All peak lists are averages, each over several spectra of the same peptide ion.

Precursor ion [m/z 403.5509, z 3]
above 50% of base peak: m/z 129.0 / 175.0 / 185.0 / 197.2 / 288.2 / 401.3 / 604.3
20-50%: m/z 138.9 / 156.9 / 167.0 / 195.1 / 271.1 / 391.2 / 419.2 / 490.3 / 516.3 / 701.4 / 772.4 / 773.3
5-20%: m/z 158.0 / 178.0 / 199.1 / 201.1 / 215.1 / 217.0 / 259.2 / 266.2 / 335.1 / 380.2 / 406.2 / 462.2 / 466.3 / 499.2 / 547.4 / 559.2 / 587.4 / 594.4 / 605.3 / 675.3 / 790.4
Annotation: y1 +R = 175.0, y2 +I = 288.2, y3 +I = 401.3, y3²⁺ = 201.1, y4 +D = 516.3, y5 +A = 587.4, y6 +N = 701.4, y7 +A = 772.4, b4-H2O = 419.2, b5-H2O = 490.3, b6-H2O = 604.3, b7-H2O = 675.3, a2 = 215.1, b6-H2O iso1 = 605.3
Best match: EIGHANADIIR (prob. 99%)
Modified residues: none
Matched intensity: 43%
Protein's organism: Escherichia coli
Order taken from the database: E1-H4

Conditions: Sample organism: Escherichia coli. Fragmentation type: HCD. Fragment m/z values are accurate only to about 0.5.